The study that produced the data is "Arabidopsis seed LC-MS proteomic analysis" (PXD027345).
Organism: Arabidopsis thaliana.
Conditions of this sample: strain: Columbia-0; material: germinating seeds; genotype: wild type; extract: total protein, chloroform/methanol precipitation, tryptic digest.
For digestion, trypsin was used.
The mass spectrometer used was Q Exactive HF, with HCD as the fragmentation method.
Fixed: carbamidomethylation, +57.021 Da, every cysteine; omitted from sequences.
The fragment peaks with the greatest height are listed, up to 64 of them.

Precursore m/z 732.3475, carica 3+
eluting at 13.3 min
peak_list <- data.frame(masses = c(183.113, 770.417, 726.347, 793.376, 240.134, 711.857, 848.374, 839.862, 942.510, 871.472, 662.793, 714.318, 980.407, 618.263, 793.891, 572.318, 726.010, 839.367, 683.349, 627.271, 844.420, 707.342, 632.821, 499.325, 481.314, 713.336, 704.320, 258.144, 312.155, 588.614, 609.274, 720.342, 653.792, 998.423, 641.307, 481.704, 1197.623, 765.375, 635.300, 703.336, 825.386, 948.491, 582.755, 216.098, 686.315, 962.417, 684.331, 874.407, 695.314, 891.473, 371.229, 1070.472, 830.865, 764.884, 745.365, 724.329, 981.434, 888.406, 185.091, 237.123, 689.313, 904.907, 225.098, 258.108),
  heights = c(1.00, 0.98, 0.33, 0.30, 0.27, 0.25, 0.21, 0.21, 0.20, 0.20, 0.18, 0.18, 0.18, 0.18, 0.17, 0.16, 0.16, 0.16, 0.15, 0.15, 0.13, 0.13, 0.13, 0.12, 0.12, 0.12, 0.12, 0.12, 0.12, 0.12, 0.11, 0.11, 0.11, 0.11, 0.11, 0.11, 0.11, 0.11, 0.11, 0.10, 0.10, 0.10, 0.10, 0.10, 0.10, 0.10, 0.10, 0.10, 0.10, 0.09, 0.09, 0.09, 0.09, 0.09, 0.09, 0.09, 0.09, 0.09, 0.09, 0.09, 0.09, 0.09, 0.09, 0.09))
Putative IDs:
1. HSHHHSSSTPSAATPTPTAGAR (confidence 90%)
Mods: none
Chemical formula: C90H139N33O32
Precursor error: -2.6 ppm
Backbone bonds with an ion: 6 of 21
Precursor neutral mass: 2194.021 Da
Order not fixed by the main ion series: H1-S2, H3-T9, P10-A12, P15-T16, P17-R22
Peak assignments: y(6) 572.318, y(8) 770.417, y(9) 871.472, y(10) 942.510, y(13) 1197.623, b(2) 225.098, b(9) 998.423, b(12)(2+) 627.271, b(13)(2+) 662.793, b(5)-H2O 618.263, b(9)-H2O 980.407, b(11)-H2O(2+) 582.755, b(13)-H2O(2+) 653.792, b(14)-H2O(2+) 704.320, precursor-H2O(3+) 726.347